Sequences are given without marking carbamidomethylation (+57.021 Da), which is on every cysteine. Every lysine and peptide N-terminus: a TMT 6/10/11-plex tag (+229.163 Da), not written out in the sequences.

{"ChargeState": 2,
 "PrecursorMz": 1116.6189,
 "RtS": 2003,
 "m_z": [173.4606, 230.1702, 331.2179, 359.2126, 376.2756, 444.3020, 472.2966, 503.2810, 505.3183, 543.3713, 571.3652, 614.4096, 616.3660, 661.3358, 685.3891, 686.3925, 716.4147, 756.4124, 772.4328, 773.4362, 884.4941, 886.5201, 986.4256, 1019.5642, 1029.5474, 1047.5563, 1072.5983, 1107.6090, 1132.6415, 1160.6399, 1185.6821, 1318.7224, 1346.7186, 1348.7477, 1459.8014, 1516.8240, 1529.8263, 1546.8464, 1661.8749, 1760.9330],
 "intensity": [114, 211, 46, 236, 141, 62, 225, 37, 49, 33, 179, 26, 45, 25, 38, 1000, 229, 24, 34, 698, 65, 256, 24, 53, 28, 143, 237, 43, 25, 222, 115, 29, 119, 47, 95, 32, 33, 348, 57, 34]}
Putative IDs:
  EIVDPTYLWIGPNEK	confident, 99%
Modifications: only the fixed ones
Molecular formula: C99[13C]8H164N20[15N]2O29
Theoretical neutral mass: 2231.2244 Da
Explained intensity: 94%
Bond coverage: 12 of 14
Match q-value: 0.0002
Protein: Zona pellucida-binding protein 2 (ZPBP2, Q6X784)
Protein positions: 64-78
Protein's organism: Homo sapiens
Peak labels:
686.3925  b4
773.4362  y5
1546.8464  y11
886.5201  y6
1072.5983  y7
359.2126  b1
716.4147  y4
472.2966  b2
1160.6399  b8
230.1702  tag ion
571.3652  b3
1047.5563  b7
376.2756  y1
1346.7186  b9
1185.6821  y8
1459.8014  b10
884.4941  b6
444.3020  a2
1661.8749  y12
1019.5642  a7
505.3183  y2
1348.7477  y9
331.2179  a1
1107.6090  p-H2O 2+
1760.9330  y13
543.3713  a3
1529.8263  y11-NH3
1516.8240  b11
1318.7224  a9
1029.5474  b7-H2O
661.3358  int PTYLW
1132.6415  a8
756.4124  y5-NH3

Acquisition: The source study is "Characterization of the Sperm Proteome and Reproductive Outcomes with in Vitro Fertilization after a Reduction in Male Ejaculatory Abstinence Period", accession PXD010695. Sample origin: Homo sapiens. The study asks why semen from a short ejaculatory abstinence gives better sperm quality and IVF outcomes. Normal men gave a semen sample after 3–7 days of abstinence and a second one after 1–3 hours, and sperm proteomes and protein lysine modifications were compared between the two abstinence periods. Recorded for this sample: material: sperm from semen; clinical group: normal. Protein digestion was performed with trypsin. For these measurements the instrument was Orbitrap Fusion and fragmentation was done by HCD.